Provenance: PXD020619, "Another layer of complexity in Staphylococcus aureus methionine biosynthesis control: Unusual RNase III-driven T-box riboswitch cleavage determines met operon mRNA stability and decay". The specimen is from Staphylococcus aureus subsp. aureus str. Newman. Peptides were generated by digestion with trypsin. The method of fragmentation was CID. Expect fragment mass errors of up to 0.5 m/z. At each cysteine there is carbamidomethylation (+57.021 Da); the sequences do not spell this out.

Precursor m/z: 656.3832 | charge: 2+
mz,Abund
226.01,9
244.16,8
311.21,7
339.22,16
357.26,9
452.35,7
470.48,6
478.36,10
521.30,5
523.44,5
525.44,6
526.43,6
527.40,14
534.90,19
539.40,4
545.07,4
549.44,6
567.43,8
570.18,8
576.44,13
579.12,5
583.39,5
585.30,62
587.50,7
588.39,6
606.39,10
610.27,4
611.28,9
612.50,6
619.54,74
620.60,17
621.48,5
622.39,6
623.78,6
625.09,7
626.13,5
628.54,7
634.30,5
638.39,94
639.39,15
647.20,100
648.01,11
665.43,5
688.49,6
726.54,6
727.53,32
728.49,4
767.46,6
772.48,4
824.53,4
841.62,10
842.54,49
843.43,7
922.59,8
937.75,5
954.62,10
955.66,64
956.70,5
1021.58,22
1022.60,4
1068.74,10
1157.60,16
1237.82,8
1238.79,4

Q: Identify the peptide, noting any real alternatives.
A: AATIIDAEHVK[Label:13C(6)15N(2)]K[Label:13C(6)15N(2)]
How sure: confident
Other candidates: none close

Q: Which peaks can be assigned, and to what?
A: y4 527.40, y6 +AE 727.53, y7 +D 842.54, y8 +I 955.66, y8(2+) 478.36, y9 +I 1068.74, y9(2+) 534.90, b3 +AAT 244.16, b4 +I 357.26, b5 +I 470.48, b9 922.59, b10 +V 1021.58, b11 +K[Label:13C(6)15N(2)] 1157.60, y7-H2O 824.53, y10-H2O(2+) 576.44, b4-H2O 339.22, b5-H2O 452.35, b6-H2O 567.43, b7-H2O 638.39, b8-H2O 767.46, b6 or y10(2+) 585.30, precursor-H2O(2+) 647.20, y6 13C 728.49, y7 13C 843.43, y8 13C 956.70, b10 13C 1022.60